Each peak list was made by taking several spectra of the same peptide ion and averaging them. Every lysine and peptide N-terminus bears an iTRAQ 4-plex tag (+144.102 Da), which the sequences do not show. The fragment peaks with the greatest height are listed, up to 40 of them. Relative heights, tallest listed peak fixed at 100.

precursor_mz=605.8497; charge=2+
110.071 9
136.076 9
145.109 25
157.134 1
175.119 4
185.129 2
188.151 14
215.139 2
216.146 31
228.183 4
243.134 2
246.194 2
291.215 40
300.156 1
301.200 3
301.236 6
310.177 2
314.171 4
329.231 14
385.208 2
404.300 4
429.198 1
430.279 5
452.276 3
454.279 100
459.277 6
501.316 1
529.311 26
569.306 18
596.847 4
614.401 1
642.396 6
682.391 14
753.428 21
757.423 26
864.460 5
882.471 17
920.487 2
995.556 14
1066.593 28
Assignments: y1 +K 291.215, y2 +Y 454.279, y3 +D 569.306, y4 +L 682.391, y5 +A 753.428, y6 +E 882.471, y7 +I 995.556, b1 +A 216.146, b2 +I 329.231, b4 +EA 529.311, b5 +L 642.396, b6 +D 757.423, b7 +Y 920.487, y6-H2O 864.460, a1 188.151, a2 301.236, a3 430.279, a4 501.316, a5 614.401, p-H2O++ 596.847, internal AL-CO 157.134, internal AL 185.129, internal IE-CO 215.139, internal IE 243.134, internal ALD 300.156, internal IEA 314.171, internal EALD 429.198, imm Y 136.076, intact tag 145.109
Sequence: AIEALDYK
P(correct): 99%
Theoretical neutral mass: 1209.6849 Da | Share of listed intensity explained: 86% | Order not shown by the fragments: none

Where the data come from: Organism(s): Plasmodium falciparum. The method of fragmentation was HCD.